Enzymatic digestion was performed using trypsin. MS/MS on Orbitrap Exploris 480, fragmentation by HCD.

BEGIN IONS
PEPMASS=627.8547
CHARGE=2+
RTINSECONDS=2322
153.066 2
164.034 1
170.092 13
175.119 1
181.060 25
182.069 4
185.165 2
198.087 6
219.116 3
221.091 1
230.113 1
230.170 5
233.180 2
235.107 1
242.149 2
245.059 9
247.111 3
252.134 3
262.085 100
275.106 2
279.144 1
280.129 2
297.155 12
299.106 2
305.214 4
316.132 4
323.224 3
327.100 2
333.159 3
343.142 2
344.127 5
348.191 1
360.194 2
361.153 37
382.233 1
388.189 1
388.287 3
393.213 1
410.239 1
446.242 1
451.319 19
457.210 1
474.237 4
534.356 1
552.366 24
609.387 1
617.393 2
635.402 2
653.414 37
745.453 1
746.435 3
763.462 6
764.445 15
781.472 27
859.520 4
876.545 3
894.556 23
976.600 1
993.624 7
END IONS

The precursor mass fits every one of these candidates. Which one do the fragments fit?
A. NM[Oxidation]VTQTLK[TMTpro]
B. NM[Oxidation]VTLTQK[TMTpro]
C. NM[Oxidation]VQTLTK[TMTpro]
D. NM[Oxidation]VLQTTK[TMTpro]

The answer is NM[Oxidation]VLQTTK[TMTpro], option D. Matched fragment ions of the b and y series: 5 for A, 5 for B, 6 for C and 9 for D.

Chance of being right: 0.99
Interpreted peaks: 451.319 -> y1, 552.366 -> y2, 653.414 -> y3, 781.472 -> y4, 894.556 -> y5, 993.624 -> y6, 262.085 -> b2, 361.153 -> b3, 474.237 -> b4, 534.356 -> y2-H2O, 635.402 -> y3-H2O, 763.462 -> y4-H2O, 764.445 -> y4-NH3, 382.233 -> y4-H2O²⁺, 876.545 -> y5-H2O, 976.600 -> y6-NH3, 198.087 -> b2-CH4SO, 245.059 -> b2-NH3, 297.155 -> b3-CH4SO, 343.142 -> b3-H2O, 344.127 -> b3-NH3, 410.239 -> b4-CH4SO, 457.210 -> b4-NH3, 333.159 -> a3, 446.242 -> a4, 219.116 -> internal M[Oxidation]V-CO, 230.113 -> internal QT, 242.149 -> internal LQ, 247.111 -> internal M[Oxidation]V, 360.194 -> internal M[Oxidation]VL, 305.214 -> intact tag